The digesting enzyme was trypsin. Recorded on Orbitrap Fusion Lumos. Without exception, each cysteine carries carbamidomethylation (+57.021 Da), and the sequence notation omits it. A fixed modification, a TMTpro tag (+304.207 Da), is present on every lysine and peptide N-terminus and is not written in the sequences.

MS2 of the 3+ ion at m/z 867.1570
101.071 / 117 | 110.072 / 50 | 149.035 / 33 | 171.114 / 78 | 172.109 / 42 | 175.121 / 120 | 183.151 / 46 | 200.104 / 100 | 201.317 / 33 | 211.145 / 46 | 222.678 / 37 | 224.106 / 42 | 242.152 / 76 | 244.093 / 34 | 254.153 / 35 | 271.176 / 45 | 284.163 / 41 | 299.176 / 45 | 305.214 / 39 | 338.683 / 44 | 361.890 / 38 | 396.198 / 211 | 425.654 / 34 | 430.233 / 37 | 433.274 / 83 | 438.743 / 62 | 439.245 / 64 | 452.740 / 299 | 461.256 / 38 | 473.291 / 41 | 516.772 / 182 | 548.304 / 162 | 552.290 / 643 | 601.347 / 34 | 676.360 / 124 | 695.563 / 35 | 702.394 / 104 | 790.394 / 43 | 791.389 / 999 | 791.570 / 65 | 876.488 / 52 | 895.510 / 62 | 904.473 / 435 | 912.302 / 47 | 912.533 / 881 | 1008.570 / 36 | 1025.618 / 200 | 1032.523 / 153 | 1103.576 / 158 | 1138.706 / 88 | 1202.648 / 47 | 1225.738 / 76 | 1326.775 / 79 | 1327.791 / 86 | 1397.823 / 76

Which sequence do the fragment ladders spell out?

The precursor has m/z 867.1570 and charge 3+, which gives a neutral mass of 2598.449 Da.

In the y series, reading runs from the C-terminus and begins at water plus a proton (19.018):
y1 175.121: +156.103 = R
y(n) 473.291: +298.170 = unidentified residues
y(n) 601.347: +128.056 = Q
y(n) 702.394: +101.047 = T
y(n) 912.533: +210.139 = a gap that may be L/I + P (this step gives no order)
y(n) 1025.618: +113.085 = L/I
y(n) 1138.706: +113.088 = L/I
y(n) 1225.738: +87.032 = S
y(n) 1326.775: +101.037 = T
y(n) 1397.823: +71.048 = A
Last y ion to MH+: 1201.63 = unidentified residues

b ladder, starting at 1.007 for a proton, read from the N-terminus:
b1 433.274: +432.267 = Q with the terminal +304.21
b2 548.304: +115.030 = D
b3 676.360: +128.056 = Q
b4 791.389: +115.029 = D
b5 904.473: +113.084 = L/I
b6 1032.523: +128.050 = Q
b7 1103.576: +71.053 = A
b8 1202.648: +99.072 = V

Partial sequence: QDQDLQAVATSLL[gap 210.139]TQ[gap 298.170]R. Each L may be isoleucine.

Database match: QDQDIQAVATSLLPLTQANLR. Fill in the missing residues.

210.139 Da is PL, whose residues add up to 210.137.
298.170 Da is ANL, whose residues add up to 298.164.
Whole peptide: calculated 2598.430 Da, measured 2598.449.

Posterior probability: 99%
Peak annotations: 101.071: imm Q; 171.114: int(AV); 172.109: int(QA-CO); 175.121: y1; 183.151: int(LP-CO); 200.104: int(QA); 211.145: int(LP); 242.152: int(IQ); 244.093: int(DQ); 271.176: y2-NH3; 299.176: int(QAV); 305.214: cleaved tag; 433.274: b1; 473.291: y4; 548.304: b2; 601.347: y5; 676.360: b3; 702.394: y6; 791.389: b4; 895.510: y8-NH3; 904.473: b5; 912.533: y8; 1025.618: y9; 1032.523: b6; 1103.576: b7; 1138.706: y10; 1202.648: b8; 1225.738: y11; 1326.775: y12; 1397.823: y13